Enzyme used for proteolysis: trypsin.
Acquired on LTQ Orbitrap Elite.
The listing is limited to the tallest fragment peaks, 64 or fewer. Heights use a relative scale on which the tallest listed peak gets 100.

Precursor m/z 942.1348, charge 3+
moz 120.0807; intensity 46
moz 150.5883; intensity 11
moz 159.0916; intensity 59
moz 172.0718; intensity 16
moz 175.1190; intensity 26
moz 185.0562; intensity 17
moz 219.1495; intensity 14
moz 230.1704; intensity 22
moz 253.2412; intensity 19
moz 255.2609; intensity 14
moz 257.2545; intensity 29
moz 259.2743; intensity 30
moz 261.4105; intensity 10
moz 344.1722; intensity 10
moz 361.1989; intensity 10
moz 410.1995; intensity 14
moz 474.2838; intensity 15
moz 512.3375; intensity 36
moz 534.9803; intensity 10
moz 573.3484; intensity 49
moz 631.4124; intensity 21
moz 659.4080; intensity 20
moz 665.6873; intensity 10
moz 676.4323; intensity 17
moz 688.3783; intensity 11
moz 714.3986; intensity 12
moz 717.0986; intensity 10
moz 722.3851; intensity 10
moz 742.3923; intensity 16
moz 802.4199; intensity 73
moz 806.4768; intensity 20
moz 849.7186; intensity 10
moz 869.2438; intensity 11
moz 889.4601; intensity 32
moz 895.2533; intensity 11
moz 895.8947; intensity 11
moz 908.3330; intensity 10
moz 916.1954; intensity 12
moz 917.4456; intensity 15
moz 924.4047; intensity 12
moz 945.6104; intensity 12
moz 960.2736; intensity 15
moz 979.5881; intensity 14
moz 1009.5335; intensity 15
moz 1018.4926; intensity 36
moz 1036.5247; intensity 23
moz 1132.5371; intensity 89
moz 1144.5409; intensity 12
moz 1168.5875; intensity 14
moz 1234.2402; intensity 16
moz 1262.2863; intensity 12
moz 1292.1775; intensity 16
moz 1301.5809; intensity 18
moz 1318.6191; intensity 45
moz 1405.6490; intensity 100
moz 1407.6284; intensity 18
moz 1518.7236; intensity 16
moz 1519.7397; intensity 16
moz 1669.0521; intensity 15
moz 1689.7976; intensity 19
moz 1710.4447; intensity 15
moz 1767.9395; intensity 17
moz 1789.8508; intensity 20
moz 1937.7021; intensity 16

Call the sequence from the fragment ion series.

Since the precursor at m/z 942.1348 has charge 3+, its neutral mass is 2823.383 Da.

The y-ion series, read from the C-terminus, with a start of 19.018 (water plus a proton):
y1 175.1190: +156.1012 = R
y2 361.1989: +186.0799 = W
y3 474.2838: +113.0849 = L/I
y4 573.3484: +99.0646 = V
y5 688.3783: +115.0299 = D
y6 802.4199: +114.0416 = N
y7 917.4456: +115.0257 = D
y8 1018.4926: +101.0470 = T
y9 1132.5371: +114.0445 = N
y10 1318.6191: +186.0820 = W
y11 1405.6490: +87.0299 = S
y12 1518.7236: +113.0746 = L/I
y14 1689.7976: +171.0740 = a gap consistent with G + N
From: last y ion; to: whole peptide (MH+); difference: 1134.59 = a gap, not read here

b-ion series, N-terminus onward, starting at 1.007 (a proton):
b ion 742.3923: +741.3850 = a gap, not read here
b ion 889.4601: +147.0678 = F
b ion 1036.5247: +147.0646 = F

b 1036.5247 plus y 1689.7976 differs from the neutral mass plus two protons by 99.07 = V

Together the steps give [gap 741.3850]FFV[gap 171.0740]LSWNTDNDVLWR, with each open stretch written as its mass. L is written for L/I.

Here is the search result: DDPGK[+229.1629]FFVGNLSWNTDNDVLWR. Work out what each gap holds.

- DDPGK[+229.1629]: calculated 741.386, observed 741.3850
- GN: calculated 171.064, observed 171.0740
Calculated mass 2823.382 Da; observed 2823.383 Da.

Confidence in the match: high
Peak labels: 175.1190 y1, 361.1989 y2, 474.2838 y3, 573.3484 y4, 688.3783 y5, 802.4199 y6, 917.4456 y7, 1018.4926 y8, 1132.5371 y9, 1318.6191 y10, 1405.6490 y11, 1518.7236 y12, 1689.7976 y14, 742.3923 b5, 889.4601 b6, 1036.5247 b7, 344.1722 y2-NH3, 1301.5809 y10-NH3, 714.3986 a5, 172.0718 GN internal, 512.3375 PGK[+229.1629] internal, 659.4080 PGK[+229.1629]F internal, 806.4768 PGK[+229.1629]FF internal, 120.0807 imm F, 159.0916 imm W, 230.1704 whole tag, 1519.7397 y12 iso1